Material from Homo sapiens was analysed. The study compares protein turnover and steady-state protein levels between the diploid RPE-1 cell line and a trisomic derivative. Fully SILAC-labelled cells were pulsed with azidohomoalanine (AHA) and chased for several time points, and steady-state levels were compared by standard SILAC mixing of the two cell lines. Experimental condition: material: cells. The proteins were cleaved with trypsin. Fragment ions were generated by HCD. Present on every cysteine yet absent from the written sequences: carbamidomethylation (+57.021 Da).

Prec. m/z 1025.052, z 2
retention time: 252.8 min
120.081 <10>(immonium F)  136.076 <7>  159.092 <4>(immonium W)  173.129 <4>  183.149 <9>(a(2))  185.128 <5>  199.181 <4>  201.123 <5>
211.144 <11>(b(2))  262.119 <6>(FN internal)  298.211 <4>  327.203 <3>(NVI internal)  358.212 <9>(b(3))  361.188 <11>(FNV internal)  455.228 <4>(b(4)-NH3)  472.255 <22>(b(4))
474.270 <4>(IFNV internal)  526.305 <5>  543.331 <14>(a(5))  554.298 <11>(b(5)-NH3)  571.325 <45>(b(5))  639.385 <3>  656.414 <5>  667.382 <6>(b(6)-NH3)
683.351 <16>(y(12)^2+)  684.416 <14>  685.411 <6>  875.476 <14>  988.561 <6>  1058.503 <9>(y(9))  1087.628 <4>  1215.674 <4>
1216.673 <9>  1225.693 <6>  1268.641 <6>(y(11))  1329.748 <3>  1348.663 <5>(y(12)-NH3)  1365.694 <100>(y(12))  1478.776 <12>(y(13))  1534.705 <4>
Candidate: PIFNVIPPIPVGSENWNR
P(correct): 90%
Theoretical neutral mass: 2048.0843 Da | Matched intensity: 74% | Source protein: Glucocorticoid receptor (NR3C1, P04150) | Protein's organism: Homo sapiens | Observed mass: 2048.089 Da